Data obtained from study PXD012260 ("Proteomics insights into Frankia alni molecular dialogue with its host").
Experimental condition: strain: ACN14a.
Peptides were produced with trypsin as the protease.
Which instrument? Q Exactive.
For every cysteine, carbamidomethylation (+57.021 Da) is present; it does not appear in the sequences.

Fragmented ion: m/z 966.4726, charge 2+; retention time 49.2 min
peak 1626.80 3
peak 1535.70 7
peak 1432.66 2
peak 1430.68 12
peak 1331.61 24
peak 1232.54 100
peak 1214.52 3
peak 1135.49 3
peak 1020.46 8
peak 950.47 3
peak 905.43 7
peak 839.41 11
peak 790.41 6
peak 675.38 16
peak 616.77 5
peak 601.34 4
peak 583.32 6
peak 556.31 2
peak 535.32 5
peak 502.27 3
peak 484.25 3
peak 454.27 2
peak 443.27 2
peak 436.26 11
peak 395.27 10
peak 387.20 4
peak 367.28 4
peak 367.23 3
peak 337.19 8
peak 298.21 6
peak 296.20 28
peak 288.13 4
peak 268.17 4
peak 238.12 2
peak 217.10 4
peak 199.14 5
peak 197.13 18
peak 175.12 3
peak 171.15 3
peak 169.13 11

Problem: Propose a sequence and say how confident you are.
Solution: FSAPVVVPDDDDGASVSVR, probability 99%

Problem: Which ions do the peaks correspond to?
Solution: 175.12: y1, 675.38: y7, 790.41: y8, 905.43: y9, 1020.46: y10, 1135.49: y11, 1232.54: y12, 616.77: y12²⁺, 1331.61: y13, 1430.68: y14, 1626.80: y16, 502.27: b5, 601.34: b6, 443.27: y4-NH3, 1214.52: y12-H2O, 217.10: b2-H2O, 288.13: b3-H2O, 484.25: b5-H2O, 583.32: b6-H2O, 169.13: PV-CO internal, 171.15: VV-CO internal, 197.13: PV internal, 199.14: VV internal, 268.17: APV internal, 296.20: PVV internal, 298.21: VVV internal, 367.23: APVV internal, 395.27: PVVV internal

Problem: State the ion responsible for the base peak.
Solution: Peak at m/z 1232.54, assigned y12: the last 12 residues (PDDDDGASVSVR), charge 1+.

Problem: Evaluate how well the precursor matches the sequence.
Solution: We calculate m/z 966.4709, so the error is +1.8 ppm.